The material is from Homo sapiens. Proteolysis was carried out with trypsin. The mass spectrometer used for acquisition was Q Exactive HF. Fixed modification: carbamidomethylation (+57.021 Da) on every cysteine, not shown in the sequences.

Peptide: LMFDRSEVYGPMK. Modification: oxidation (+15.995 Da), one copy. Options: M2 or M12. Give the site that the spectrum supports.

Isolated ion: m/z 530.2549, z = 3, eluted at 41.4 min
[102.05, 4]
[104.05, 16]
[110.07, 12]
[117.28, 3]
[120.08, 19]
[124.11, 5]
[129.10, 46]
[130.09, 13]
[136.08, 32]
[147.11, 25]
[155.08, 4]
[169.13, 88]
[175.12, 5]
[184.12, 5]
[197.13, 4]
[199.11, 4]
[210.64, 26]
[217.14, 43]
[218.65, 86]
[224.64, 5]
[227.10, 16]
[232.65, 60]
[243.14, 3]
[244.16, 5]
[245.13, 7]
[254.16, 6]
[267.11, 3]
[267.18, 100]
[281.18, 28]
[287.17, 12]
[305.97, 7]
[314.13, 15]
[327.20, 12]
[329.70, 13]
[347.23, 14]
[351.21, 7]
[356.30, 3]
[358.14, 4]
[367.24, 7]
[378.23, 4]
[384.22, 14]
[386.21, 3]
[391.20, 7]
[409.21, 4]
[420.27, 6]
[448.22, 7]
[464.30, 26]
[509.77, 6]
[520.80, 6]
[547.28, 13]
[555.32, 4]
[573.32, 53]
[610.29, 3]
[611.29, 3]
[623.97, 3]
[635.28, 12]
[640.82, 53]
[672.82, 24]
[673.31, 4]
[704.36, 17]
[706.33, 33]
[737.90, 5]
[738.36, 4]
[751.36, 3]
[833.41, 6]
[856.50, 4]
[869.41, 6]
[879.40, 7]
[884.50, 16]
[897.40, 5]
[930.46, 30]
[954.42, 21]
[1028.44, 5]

b2 at 245.13, y11 2+ at 672.82 and b7 at 879.40 will fit M12 but will not fit M2. Localized to M12: LMFDRSEVYGPM[Oxidation]K.

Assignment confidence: very high
Peaks accounted for: 102.05: immonium E, 104.05: immonium M, 120.08: immonium F, 129.10: y1-H2O, 130.09: y1-NH3, 136.08: immonium Y, 147.11: y1, 217.14: a2, 245.13: b2, 327.20: y3-CH4SO, 384.22: y4-CH4SO, 391.20: y3, 448.22: y4, 547.28: y5-CH4SO, 640.82: y11-CH4SO 2+, 672.82: y11 2+, 879.40: b7
Further peaks fit a co-eluting peptide: LPRPPPPEMPESLK, 3+, precursor 529.96. Ions: 347.23: y3, 367.24: b3, 464.30: b4, 573.32: y5, 704.36: y6, 833.41: y7, 884.50: b8, 930.46: y8